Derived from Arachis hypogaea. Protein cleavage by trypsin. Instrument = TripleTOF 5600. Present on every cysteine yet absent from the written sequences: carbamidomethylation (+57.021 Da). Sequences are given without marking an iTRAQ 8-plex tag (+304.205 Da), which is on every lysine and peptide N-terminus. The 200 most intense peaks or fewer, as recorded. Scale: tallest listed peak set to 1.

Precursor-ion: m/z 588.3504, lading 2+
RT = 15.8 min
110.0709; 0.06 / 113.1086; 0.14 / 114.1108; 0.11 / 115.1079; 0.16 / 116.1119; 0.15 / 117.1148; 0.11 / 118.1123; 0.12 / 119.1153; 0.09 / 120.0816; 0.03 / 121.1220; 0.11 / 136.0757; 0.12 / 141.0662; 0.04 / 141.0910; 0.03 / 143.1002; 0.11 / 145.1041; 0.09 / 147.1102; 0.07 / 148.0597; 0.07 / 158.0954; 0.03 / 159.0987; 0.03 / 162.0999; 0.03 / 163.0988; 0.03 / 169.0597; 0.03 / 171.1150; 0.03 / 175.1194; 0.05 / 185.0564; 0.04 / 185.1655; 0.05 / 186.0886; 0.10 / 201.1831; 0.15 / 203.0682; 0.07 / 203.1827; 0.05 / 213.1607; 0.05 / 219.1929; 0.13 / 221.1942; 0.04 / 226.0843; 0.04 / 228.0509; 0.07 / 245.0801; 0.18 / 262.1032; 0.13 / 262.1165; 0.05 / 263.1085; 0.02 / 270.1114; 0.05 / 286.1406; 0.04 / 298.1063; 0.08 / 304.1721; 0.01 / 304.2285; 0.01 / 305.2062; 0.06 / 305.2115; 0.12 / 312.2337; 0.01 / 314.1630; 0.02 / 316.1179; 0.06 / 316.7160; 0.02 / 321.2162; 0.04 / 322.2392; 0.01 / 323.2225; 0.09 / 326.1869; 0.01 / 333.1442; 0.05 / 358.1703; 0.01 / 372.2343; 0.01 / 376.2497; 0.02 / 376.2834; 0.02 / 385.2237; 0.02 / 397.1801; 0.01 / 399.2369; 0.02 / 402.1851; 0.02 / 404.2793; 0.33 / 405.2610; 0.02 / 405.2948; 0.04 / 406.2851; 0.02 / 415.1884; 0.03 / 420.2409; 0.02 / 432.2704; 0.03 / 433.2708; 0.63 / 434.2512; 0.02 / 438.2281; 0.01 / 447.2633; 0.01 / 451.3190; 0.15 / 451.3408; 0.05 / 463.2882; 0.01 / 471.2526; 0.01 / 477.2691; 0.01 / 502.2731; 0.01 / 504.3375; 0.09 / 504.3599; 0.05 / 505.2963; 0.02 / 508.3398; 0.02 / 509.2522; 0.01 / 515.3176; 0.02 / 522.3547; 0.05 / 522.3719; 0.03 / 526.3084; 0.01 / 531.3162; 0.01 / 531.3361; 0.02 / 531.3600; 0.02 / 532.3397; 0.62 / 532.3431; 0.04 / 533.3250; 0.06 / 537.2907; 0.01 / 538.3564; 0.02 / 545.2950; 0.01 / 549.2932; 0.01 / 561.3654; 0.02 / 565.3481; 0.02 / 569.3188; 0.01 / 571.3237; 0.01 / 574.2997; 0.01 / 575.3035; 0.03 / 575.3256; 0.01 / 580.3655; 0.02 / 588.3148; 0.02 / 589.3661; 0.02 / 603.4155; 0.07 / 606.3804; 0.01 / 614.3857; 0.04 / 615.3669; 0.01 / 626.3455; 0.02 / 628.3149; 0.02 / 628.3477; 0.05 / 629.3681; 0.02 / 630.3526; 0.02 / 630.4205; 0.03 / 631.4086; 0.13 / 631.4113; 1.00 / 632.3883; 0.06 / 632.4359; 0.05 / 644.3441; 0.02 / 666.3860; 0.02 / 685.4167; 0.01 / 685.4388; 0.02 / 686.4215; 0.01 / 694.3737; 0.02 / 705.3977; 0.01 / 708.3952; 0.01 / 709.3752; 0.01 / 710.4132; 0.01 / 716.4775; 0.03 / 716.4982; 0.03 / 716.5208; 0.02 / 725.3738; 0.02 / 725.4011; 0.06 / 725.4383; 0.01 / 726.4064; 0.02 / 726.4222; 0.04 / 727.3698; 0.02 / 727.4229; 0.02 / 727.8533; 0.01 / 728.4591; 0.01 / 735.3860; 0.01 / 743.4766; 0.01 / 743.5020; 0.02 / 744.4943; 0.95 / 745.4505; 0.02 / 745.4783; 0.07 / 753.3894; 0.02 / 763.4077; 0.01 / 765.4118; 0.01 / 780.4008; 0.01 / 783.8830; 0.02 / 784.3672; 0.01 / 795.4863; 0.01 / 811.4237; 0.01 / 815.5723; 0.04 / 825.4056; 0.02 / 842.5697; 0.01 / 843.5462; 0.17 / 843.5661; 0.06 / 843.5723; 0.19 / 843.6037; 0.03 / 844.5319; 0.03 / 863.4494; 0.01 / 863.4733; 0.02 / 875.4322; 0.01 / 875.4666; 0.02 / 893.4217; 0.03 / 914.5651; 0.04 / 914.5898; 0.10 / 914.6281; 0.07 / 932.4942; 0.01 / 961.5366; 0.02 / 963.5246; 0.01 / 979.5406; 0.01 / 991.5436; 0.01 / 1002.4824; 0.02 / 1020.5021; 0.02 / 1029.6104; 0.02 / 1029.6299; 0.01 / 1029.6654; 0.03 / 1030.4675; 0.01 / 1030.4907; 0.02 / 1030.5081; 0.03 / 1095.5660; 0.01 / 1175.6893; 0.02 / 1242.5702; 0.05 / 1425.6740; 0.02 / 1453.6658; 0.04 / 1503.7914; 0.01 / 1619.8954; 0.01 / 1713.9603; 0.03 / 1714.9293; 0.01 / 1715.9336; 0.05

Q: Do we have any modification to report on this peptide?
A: No, nothing to report.

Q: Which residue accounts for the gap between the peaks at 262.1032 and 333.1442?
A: A gap of 71.0410 fits alanine (A), residue mass 71.0371.

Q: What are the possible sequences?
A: QVVLVANE, probability 99%

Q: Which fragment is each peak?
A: 113.1086 is reporter ion; 114.1108 is reporter ion; 115.1079 is reporter ion; 116.1119 is reporter ion; 117.1148 is reporter ion; 118.1123 is reporter ion; 119.1153 is reporter ion; 121.1220 is reporter ion; 148.0597 is y1; 245.0801 is y2-NH3; 262.1032 is y2; 263.1085 is y2 13C; 305.2115 is whole tag; 316.1179 is y3-NH3; 333.1442 is y3; 415.1884 is y4-NH3; 433.2708 is b1; 504.3375 is a2; 515.3176 is b2-NH3; 532.3397 is b2; 545.2950 is y5; 603.4155 is a3; 614.3857 is b3-NH3; 626.3455 is y6-H2O; 631.4086 is b3; 716.4982 is a4; 744.4943 is b4; 843.5661 is b5; 914.5898 is b6; 1175.6893 is parent

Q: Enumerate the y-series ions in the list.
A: y1, y2, y3 and y5.

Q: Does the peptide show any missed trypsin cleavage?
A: Zero.

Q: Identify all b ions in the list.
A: b1, b2, b3, b4, b5 and b6.

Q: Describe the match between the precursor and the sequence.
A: m/z (calc) = 588.3505; error = -0.2 ppm.